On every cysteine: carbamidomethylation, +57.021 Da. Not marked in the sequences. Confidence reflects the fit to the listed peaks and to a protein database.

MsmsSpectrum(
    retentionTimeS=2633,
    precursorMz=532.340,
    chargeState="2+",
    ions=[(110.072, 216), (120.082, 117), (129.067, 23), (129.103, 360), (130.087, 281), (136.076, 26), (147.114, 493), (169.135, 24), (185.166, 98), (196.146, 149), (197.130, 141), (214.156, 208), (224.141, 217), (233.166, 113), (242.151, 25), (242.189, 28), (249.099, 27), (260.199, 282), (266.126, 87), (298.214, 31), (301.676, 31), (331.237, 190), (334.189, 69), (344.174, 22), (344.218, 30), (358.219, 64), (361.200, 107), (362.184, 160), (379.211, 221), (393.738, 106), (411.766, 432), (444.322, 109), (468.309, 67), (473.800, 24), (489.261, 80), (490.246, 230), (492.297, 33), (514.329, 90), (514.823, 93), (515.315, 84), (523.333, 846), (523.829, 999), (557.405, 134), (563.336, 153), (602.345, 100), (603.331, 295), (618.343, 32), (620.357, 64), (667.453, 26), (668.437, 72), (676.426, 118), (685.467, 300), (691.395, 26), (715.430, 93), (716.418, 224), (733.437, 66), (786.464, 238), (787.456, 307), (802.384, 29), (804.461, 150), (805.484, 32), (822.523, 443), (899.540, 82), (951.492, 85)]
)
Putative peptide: QLHQLLALK
Probability: 99%
Modified residues: none
Bonds covered: 8 of 8
Source protein: Leucine-rich repeat and coiled-coil domain-containing protein 1 (LRRCC1, Q9C099)
Location: 576-584
Species: Homo sapiens
Order not fixed by the main ion series: none
Fragment matches:
y1	147.114
y2	260.199
y3	331.237
y4	444.322
y5	557.405
y6	685.467
y7	822.523
y7^2	411.766
y8^2	468.309
b2	242.151
b3	379.211
b5	620.357
b6	733.437
y1-H2O	129.103
y1-NH3	130.087
y2-H2O	242.189
y6-NH3	668.437
b2-H2O	224.141
b3-H2O	361.200
b3-NH3	362.184
b4-H2O	489.261
b4-NH3	490.246
b5-H2O	602.345
b5-NH3	603.331
b5-H2O^2	301.676
b6-H2O	715.430
b6-NH3	716.418
b6-H2O^2	358.219
b7-H2O	786.464
b7-NH3	787.456
b7-H2O^2	393.738
b8-H2O	899.540
a2	214.156
precursor-H2O^2	523.333
precursor-NH3^2	523.829
internal-HQ	266.126
internal-LLA	298.214
internal-LHQL	492.297
imm(H)	110.072

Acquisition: The biological material was derived from Homo sapiens. Fragmentation | HCD.